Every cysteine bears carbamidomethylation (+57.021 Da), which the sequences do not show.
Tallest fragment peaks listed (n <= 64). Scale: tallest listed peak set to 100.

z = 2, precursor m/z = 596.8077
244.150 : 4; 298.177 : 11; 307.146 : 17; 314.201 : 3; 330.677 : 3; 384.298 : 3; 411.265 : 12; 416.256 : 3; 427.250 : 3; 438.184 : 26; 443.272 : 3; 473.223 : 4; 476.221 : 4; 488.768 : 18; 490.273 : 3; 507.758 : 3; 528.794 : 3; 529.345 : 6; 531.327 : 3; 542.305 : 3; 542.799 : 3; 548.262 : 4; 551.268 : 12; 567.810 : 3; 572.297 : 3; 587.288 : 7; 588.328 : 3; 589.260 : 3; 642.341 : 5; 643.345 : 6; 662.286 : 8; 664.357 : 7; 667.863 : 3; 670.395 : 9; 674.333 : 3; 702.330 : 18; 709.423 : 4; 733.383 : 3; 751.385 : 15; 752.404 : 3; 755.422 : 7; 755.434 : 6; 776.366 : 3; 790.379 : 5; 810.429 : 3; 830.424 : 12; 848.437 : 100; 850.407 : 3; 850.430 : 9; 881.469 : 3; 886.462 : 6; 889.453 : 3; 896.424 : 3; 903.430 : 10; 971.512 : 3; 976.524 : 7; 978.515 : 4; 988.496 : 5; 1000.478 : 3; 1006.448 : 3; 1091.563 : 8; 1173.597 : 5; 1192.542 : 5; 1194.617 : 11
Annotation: 307.146 y2, 438.184 y3, 551.268 y4, 664.357 y5, 751.385 y6, 848.437 y7, 976.524 y8, 488.768 y8^2, 1091.563 y9, 642.341 b6, 755.434 b7, 886.462 b8, 733.383 y6-H2O, 830.424 y7-H2O, 298.177 internal PSL, 542.305 internal PSLLM, 702.330 internal PSLLMC
Likeliest peptide: TDKPSLLMCK
ID confidence: 99%
PTMs: only the fixed ones; Chemical formula: C50H89N13O16S2; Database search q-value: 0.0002; Protein match: Transketolase 1 (tktA, P27302); Protein positions: 235-244; Cleavage: one end was not made by the enzyme

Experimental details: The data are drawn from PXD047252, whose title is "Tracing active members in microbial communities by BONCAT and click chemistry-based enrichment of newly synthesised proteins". The study's record names Saccharomyces cerevisiae and Escherichia coli str. K-12 substr. W3110. Sample details: extract: newly synthesised protein eluate (amino acid-blocked streptavidin beads). The peptides come from proteins digested with trypsin. Run on Bruker Daltonics timsTOF series.